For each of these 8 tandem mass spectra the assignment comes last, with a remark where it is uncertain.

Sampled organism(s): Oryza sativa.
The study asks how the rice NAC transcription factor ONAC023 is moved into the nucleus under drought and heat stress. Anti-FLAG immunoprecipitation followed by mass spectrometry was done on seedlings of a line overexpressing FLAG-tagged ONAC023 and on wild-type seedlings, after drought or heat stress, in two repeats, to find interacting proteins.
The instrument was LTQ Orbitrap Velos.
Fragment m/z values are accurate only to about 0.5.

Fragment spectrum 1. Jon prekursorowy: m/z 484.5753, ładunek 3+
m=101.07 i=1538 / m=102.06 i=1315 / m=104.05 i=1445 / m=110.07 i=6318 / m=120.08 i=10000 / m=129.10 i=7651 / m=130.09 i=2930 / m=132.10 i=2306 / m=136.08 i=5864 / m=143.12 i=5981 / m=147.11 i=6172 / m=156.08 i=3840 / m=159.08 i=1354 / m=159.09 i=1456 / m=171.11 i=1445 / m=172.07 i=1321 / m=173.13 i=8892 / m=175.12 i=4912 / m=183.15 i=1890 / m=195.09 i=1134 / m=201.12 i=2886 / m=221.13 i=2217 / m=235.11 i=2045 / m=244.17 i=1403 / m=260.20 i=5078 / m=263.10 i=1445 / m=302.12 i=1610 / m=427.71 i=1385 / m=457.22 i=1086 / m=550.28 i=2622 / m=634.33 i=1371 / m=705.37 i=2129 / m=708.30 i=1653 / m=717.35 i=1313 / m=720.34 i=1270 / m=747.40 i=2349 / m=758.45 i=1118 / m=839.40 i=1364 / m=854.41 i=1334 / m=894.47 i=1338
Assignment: T(ph)KM(ox)TFIM(ox)LLNK
Probability: 0.80
Other contenders: TKM(ox)T(ph)FIM(ox)LLNK, probability 0.20
Fragment matches (top candidate):
m=101.07 i=1538 "unassigned" / m=102.06 i=1315 "unassigned" / m=104.05 i=1445 "unassigned" / m=110.07 i=6318 "unassigned" / m=120.08 i=10000 "imm F" / m=129.10 i=7651 "y1-H2O" / m=130.09 i=2930 "unassigned" / m=132.10 i=2306 "unassigned" / m=136.08 i=5864 "unassigned" / m=143.12 i=5981 "unassigned" / m=147.11 i=6172 "y1" / m=156.08 i=3840 "unassigned" / m=159.08 i=1354 "unassigned" / m=159.09 i=1456 "unassigned" / m=171.11 i=1445 "unassigned" / m=172.07 i=1321 "unassigned" / m=173.13 i=8892 "unassigned" / m=175.12 i=4912 "unassigned" / m=183.15 i=1890 "unassigned" / m=195.09 i=1134 "unassigned" / m=201.12 i=2886 "unassigned" / m=221.13 i=2217 "unassigned" / m=235.11 i=2045 "unassigned" / m=244.17 i=1403 "y2-NH3 or y4²⁺" / m=260.20 i=5078 "unassigned" / m=263.10 i=1445 "unassigned" / m=302.12 i=1610 "unassigned" / m=427.71 i=1385 "unassigned" / m=457.22 i=1086 "b3" / m=550.28 i=2622 "unassigned" / m=634.33 i=1371 "y5" / m=705.37 i=2129 "b5" / m=708.30 i=1653 "unassigned" / m=717.35 i=1313 "unassigned" / m=720.34 i=1270 "b6-H3PO4" / m=747.40 i=2349 "y6" / m=758.45 i=1118 "unassigned" / m=839.40 i=1364 "unassigned" / m=854.41 i=1334 "unassigned" / m=894.47 i=1338 "y7"

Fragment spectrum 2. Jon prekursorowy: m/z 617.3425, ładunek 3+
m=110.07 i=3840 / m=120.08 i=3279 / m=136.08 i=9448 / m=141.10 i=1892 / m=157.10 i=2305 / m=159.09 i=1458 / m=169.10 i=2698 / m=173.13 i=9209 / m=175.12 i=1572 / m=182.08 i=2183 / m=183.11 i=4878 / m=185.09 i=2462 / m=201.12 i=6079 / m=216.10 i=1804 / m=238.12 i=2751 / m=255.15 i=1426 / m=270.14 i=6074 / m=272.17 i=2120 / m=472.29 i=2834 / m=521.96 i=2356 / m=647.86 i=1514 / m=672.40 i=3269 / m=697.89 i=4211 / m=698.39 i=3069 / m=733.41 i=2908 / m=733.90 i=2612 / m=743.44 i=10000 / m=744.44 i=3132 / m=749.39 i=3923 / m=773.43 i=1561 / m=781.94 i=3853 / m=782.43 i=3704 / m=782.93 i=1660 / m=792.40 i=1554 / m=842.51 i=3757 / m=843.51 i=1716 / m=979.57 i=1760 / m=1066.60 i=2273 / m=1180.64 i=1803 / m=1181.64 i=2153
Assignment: unidentified

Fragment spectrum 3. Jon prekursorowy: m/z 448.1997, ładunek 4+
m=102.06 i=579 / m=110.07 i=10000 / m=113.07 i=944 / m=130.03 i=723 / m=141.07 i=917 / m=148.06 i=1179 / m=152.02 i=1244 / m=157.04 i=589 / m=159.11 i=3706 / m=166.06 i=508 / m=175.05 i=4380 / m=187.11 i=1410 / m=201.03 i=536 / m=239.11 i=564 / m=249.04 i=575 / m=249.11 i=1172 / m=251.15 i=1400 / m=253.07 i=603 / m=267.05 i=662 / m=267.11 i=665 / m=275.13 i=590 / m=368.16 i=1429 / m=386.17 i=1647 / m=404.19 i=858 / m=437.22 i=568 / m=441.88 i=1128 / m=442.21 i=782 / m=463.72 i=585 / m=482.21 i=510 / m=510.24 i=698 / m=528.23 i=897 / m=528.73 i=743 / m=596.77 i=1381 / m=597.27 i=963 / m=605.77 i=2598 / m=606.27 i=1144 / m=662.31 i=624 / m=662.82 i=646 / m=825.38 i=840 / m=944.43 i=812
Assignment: no peptide assigned

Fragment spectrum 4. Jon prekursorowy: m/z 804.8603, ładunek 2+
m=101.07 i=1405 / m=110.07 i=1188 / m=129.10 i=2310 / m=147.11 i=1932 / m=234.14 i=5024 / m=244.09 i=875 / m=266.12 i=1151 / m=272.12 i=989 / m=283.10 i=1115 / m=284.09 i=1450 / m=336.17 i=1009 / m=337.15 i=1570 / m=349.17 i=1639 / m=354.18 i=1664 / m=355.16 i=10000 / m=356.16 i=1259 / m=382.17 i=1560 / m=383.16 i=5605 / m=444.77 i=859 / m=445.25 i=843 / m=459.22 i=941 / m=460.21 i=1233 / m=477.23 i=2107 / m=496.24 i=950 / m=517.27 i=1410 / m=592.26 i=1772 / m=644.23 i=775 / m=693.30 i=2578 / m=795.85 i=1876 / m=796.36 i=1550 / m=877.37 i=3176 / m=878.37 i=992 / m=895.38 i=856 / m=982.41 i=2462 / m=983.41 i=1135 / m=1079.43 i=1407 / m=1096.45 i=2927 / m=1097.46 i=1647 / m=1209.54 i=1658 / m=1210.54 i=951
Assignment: no confident match

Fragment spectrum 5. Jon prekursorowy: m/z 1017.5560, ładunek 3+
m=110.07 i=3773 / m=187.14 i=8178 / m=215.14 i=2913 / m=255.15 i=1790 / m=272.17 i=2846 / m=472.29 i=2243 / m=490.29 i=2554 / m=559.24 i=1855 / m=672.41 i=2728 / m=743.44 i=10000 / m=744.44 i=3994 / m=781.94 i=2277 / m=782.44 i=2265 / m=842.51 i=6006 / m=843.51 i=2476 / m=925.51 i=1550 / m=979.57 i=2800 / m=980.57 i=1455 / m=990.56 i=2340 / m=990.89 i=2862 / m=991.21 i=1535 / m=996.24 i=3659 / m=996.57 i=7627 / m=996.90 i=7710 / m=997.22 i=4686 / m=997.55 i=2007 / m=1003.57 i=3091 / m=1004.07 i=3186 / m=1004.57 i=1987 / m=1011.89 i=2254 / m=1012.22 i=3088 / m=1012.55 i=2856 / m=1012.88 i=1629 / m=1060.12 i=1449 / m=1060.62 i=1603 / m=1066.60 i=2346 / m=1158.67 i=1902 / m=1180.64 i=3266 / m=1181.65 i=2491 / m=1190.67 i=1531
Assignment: no peptide assigned

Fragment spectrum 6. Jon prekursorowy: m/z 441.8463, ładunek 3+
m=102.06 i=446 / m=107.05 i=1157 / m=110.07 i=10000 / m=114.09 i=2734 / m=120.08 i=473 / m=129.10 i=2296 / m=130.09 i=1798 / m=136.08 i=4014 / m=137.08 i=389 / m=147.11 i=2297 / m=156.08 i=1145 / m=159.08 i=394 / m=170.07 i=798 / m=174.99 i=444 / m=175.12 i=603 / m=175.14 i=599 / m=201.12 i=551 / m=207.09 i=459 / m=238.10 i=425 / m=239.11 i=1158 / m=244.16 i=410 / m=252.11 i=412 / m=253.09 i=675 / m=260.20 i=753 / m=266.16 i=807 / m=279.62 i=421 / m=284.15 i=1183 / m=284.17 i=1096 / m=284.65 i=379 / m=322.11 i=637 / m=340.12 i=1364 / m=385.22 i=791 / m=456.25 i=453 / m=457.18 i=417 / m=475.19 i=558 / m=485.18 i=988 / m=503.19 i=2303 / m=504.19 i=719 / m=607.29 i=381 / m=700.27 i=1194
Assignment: not identified

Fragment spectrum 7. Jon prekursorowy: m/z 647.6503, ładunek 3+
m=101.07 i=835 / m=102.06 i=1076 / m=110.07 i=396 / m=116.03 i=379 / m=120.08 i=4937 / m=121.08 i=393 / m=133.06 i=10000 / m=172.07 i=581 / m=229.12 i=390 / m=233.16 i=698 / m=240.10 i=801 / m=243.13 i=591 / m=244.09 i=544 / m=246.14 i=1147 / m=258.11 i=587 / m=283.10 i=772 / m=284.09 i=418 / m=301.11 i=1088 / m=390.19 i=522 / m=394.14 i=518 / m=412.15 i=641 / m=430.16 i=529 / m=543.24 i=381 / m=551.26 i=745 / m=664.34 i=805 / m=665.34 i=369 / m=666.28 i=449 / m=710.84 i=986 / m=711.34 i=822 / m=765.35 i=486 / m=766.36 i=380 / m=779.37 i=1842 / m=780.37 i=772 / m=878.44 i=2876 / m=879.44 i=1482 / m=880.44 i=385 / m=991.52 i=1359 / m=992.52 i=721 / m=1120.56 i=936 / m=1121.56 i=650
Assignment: unidentified

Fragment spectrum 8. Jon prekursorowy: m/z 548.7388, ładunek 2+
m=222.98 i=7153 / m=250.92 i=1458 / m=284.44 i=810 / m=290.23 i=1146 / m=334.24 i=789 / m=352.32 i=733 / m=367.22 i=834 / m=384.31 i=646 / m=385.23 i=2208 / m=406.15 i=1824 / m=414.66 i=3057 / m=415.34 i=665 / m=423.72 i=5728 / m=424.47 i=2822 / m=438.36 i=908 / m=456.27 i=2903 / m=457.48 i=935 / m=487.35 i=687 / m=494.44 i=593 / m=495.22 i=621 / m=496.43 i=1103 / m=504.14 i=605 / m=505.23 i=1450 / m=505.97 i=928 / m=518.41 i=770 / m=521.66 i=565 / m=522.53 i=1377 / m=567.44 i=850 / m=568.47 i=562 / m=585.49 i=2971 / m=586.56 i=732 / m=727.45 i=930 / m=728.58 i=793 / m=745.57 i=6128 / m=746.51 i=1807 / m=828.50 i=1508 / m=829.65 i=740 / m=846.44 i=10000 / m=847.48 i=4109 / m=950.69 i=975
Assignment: HLTT(ph)S(ph)LHK
Probability: 0.40
Other contenders: HLT(ph)TS(ph)LHK, probability 0.35; HLT(ph)T(ph)SLHK, probability 0.15
Fragment matches (top candidate):
m=222.98 i=7153 "unassigned" / m=250.92 i=1458 "unassigned" / m=284.44 i=810 "y2" / m=290.23 i=1146 "unassigned" / m=334.24 i=789 "b3-H2O" / m=352.32 i=733 "b3" / m=367.22 i=834 "unassigned" / m=384.31 i=646 "unassigned" / m=385.23 i=2208 "unassigned" / m=406.15 i=1824 "unassigned" / m=414.66 i=3057 "unassigned" / m=415.34 i=665 "unassigned" / m=423.72 i=5728 "y6²⁺" / m=424.47 i=2822 "unassigned" / m=438.36 i=908 "unassigned" / m=456.27 i=2903 "unassigned" / m=457.48 i=935 "unassigned" / m=487.35 i=687 "unassigned" / m=494.44 i=593 "unassigned" / m=495.22 i=621 "unassigned" / m=496.43 i=1103 "unassigned" / m=504.14 i=605 "unassigned" / m=505.23 i=1450 "unassigned" / m=505.97 i=928 "unassigned" / m=518.41 i=770 "unassigned" / m=521.66 i=565 "unassigned" / m=522.53 i=1377 "unassigned" / m=567.44 i=850 "unassigned" / m=568.47 i=562 "unassigned" / m=585.49 i=2971 "unassigned" / m=586.56 i=732 "unassigned" / m=727.45 i=930 "y5-H2O" / m=728.58 i=793 "unassigned" / m=745.57 i=6128 "y5" / m=746.51 i=1807 "y5 13C" / m=828.50 i=1508 "y6-H2O" / m=829.65 i=740 "y6-H2O 13C" / m=846.44 i=10000 "y6" / m=847.48 i=4109 "y6 13C" / m=950.69 i=975 "b7"